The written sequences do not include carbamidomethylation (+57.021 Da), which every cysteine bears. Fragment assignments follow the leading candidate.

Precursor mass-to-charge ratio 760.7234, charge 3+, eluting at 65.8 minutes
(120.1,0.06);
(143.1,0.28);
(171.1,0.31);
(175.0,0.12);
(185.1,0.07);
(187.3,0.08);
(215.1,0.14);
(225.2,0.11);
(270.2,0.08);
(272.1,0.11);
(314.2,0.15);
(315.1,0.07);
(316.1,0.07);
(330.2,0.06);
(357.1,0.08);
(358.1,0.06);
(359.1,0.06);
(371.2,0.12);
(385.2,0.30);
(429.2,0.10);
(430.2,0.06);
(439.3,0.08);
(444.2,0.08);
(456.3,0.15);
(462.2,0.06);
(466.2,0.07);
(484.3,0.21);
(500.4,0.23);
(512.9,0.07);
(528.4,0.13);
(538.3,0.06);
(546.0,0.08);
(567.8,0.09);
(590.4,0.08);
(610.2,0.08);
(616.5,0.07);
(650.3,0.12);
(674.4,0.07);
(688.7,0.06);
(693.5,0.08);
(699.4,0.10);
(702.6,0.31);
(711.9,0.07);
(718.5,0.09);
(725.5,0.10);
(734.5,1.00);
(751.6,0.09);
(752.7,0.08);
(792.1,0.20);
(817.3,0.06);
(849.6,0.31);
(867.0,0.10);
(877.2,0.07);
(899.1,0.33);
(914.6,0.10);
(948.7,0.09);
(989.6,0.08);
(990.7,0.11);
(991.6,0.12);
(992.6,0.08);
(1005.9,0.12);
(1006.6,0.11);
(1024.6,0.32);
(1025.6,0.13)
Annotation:
y1	175.0
y4	500.4
y6	699.4
y9	1024.6
y9²⁺	512.9
y11²⁺	650.3
y13²⁺	734.5
y14²⁺	792.1
y14³⁺	528.4
y15²⁺	849.6
y16²⁺	899.1
y17²⁺	948.7
y18²⁺	1005.9
b2	171.1
b3	270.2
b4	385.2
b5	484.3
y13-H2O²⁺	725.5
b5-H2O	466.2
a2	143.1
y9 iso1	1025.6
Putative peptide: GIVDVVDDPAM[+15.9949]QPEVAKPLDR - high
PTMs: oxidation on M11
Error: +0.7 ppm
Matched intensity: 54%
Bond coverage: 12 of 20
Precursor neutral mass: 2279.148 Da
Order taken from the database: G1-I2, P9-A10, M11-Q12, P13-V15, A16-K17, P18-D20

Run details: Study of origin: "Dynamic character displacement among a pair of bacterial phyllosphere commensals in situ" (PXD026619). Species in the dataset: Rhizobium sp. Leaf68 and Sphingomonas sp. Leaf257. enzyme=trypsin. Precursors were fragmented using HCD; instrument: Orbitrap Fusion. Fragment m/z values are accurate only to about 0.5.